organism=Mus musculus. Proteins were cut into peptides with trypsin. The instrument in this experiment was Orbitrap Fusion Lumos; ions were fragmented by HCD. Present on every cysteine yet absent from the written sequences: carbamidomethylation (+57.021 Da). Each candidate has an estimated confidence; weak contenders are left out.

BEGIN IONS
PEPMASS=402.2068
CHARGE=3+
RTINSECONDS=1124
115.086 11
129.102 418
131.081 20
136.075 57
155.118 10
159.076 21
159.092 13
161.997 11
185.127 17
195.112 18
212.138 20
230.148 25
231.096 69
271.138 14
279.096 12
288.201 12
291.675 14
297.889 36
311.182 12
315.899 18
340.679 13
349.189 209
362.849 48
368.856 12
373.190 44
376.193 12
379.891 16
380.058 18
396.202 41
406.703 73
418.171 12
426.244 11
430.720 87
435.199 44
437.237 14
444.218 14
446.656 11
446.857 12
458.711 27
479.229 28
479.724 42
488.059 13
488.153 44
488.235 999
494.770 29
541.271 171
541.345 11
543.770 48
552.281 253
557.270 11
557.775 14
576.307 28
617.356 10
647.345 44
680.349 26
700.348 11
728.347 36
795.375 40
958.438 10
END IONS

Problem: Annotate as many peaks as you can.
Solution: 231.096: y2+ +PD, 444.218: y4+ +GR, 541.271: y5+ +P, 271.138: y5++, 349.189: y6++ +R, 406.703: y7++ +D, 488.235: y8++ +Y, 552.281: y9++ +K, 230.148: b2+ +TK, 680.349: y6-NH3+, 340.679: y6-NH3++, 795.375: y7-NH3+, 958.438: y8-NH3+, 479.229: y8-H2O++, 479.724: y8-NH3++, 543.770: y9-NH3++, 212.138: b2-H2O+, 396.202: prec-H2O+++, 279.096: int(YD), 311.182: int(RPG), 435.199: int(YDR), 136.075: immonium Y

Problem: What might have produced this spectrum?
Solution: TKYDRPGRPD - very strong, 99%

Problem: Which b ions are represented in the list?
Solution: b2.